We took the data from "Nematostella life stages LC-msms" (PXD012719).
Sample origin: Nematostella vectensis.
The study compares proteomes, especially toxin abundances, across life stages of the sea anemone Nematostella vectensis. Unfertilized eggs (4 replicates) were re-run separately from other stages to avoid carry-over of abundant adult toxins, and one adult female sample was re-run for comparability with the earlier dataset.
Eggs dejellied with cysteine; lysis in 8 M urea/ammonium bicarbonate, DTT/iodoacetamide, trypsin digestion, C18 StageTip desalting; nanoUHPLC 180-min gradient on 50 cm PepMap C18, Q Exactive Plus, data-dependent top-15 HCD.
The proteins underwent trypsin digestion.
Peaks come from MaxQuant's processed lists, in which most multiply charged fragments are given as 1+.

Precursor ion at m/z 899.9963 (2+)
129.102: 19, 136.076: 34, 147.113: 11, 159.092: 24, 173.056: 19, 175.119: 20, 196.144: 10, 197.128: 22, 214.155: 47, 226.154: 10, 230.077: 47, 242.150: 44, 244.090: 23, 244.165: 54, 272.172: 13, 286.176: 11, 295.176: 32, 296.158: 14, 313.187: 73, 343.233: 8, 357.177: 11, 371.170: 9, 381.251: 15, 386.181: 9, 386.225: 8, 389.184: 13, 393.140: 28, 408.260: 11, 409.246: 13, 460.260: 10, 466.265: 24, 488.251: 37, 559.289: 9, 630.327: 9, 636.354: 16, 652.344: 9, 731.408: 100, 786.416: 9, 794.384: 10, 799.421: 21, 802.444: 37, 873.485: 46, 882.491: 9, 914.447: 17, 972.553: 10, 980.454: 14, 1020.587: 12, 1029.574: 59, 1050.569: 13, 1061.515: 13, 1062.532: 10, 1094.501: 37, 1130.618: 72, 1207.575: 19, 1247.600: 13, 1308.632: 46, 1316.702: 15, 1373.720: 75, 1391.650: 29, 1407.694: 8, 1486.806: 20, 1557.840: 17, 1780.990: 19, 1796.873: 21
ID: QIAIGWTGVAAPGSFVPK, probability 0.99
Formula: C85H131N21O22
Calculated mass: 1797.9778 Da
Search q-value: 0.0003
Source protein: Thyroglobulin type-1 domain-containing protein (NEMVEDRAFT_v1g1387, A7S7C4)
Fragment matches:
731.408,y7
1373.720,y14
313.187,b3
1130.618,y12
1029.574,y11
244.165,y2
214.155,a2
873.485,y9
242.150,b2
802.444,y8
488.251,internal PGSFV
295.176,b3-H2O
159.092,imm W
466.265,b5-NH3
197.128,internal VP
1486.806,y15
129.102,y1-H2O
1557.840,y16
1316.702,y13
296.158,b3-NH3
409.246,b4-NH3
1050.569,b11-H2O
389.184,internal PGSF
147.113,y1
408.260,b4-H2O
226.154,y2-H2O
972.553,y10
652.344,b6-NH3
343.233,y3